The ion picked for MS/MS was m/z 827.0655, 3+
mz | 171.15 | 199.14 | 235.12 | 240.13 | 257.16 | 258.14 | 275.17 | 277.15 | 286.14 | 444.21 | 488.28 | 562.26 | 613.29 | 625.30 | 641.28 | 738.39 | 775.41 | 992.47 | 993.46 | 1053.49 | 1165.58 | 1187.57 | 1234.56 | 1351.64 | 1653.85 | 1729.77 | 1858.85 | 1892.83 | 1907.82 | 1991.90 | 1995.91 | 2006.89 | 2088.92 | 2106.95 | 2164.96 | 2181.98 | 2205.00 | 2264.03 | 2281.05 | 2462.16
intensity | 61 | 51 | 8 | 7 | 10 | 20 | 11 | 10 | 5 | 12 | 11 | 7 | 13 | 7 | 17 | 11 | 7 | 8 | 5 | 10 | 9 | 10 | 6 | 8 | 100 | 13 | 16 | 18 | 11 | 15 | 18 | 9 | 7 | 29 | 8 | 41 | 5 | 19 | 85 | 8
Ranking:
1) VVVGEHNLSQNDGTEQYVNVQK, carrying a sodium ion in place of a proton (+21.982 Da) at an undetermined site, 40%
2) something else, 60%
Explained peaks: 2281.05 is y20+ | 171.15 is a2+ | 199.14 is b2+ | 2181.98 is y19+ | 2106.95 is y18-H2O+ | 258.14 is y2-NH3+ | 2264.03 is y20-NH3+ | 1995.91 is y17+ | 1892.83 is b17+ | 1858.85 is y16+ | 1991.90 is b18+ | 1729.77 is b16+ | 488.28 is y4+ | 275.17 is y2+ | 1053.49 is b19++ | 257.16 is y2-H2O+ | 1165.58 is y10+ | 2164.96 is y19-NH3+ | 2088.92 is b19-NH3+ | 2205.00 is b20+ | 286.14 is VGE internal

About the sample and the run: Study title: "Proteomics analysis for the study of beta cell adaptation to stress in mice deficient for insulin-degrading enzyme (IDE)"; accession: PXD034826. The sample was prepared from Mus musculus. Recorded for this sample: strain: NOD; material: pancreatic islets. The protease used was trypsin. Acquired on timsTOF. The software merged each recognised isotope cluster into one peak at charge 1.